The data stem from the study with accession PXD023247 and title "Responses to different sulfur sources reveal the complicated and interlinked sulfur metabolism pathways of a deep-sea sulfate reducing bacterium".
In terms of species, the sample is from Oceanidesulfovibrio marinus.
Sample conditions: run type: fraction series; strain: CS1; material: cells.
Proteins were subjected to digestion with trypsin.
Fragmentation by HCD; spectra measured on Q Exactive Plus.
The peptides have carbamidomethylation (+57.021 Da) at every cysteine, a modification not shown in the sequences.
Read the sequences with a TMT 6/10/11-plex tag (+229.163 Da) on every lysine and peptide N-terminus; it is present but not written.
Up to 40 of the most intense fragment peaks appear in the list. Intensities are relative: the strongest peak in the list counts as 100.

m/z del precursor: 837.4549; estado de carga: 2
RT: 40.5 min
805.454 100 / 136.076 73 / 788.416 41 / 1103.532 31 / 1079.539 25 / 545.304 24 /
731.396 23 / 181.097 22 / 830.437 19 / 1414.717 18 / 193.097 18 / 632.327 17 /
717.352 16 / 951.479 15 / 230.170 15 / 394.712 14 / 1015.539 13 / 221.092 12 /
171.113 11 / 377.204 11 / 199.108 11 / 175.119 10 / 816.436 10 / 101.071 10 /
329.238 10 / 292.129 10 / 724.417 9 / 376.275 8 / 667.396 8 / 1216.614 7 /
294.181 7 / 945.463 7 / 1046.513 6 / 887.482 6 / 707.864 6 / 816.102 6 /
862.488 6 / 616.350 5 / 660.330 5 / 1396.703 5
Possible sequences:
#1 VSEAFVSMM(+15.99)AK [0.45]
#2 VSEAFVSM(+15.99)MAK [0.40]
Same sequence; the site is what is uncertain.
Organism: Oceanidesulfovibrio marinus
Measured neutral mass: 1672.895 Da
Matched peaks under the best match:
- 376.275: y1
- 329.238: b1
- 616.350: b4
- 862.488: b6
- 805.454: prec-CH4SO^2+
- 230.170: cleaved tag